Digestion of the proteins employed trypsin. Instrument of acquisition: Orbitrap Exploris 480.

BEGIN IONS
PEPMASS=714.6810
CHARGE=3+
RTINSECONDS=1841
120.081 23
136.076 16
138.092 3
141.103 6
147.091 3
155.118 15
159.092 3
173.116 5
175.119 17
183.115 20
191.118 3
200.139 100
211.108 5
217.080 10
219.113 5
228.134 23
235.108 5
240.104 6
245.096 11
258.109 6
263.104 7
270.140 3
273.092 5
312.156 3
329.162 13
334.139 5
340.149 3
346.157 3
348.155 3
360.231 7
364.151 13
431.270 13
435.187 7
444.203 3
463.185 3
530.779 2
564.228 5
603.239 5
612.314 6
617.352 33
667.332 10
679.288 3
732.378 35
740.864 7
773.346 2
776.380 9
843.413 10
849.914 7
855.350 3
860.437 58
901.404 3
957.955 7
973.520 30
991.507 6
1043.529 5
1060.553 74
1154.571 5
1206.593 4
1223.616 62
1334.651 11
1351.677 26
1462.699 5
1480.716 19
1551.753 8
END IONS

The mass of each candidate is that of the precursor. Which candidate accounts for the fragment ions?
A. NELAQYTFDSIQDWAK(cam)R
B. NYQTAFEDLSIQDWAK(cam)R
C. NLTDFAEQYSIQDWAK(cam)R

NLTDFAEQYSIQDWAK(cam)R (C). How many b and y ions match? 9 for A, 9 for B and 19 for C.

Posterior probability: 0.90
Fragment assignments: 175.119 -> y1; 360.231 -> y2; 431.270 -> y3; 617.352 -> y4; 732.378 -> y5; 860.437 -> y6; 973.520 -> y7; 1060.553 -> y8; 530.779 -> y8++; 1223.616 -> y9; 612.314 -> y9++; 1351.677 -> y10; 1480.716 -> y11; 740.864 -> y11++; 1551.753 -> y12; 776.380 -> y12++; 849.914 -> y13++; 957.955 -> y15++; 228.134 -> b2; 843.413 -> y6-NH3; 1043.529 -> y8-NH3; 1206.593 -> y9-NH3; 1334.651 -> y10-NH3; 667.332 -> y10-H2O++; 1462.699 -> y11-H2O; 211.108 -> b2-NH3; 312.156 -> b3-NH3; 773.346 -> b7-H2O; 901.404 -> b8-H2O; 200.139 -> a2; 191.118 -> int FA-CO; 217.080 -> int TD; 219.113 -> int FA; 235.108 -> int DF-CO; 258.109 -> int EQ; 263.104 -> int DF; 334.139 -> int DFA; 348.155 -> int FAE; 364.151 -> int TDF; 435.187 -> int TDFA; 463.185 -> int DFAE; 120.081 -> immonium F; 136.076 -> immonium Y; 159.092 -> immonium W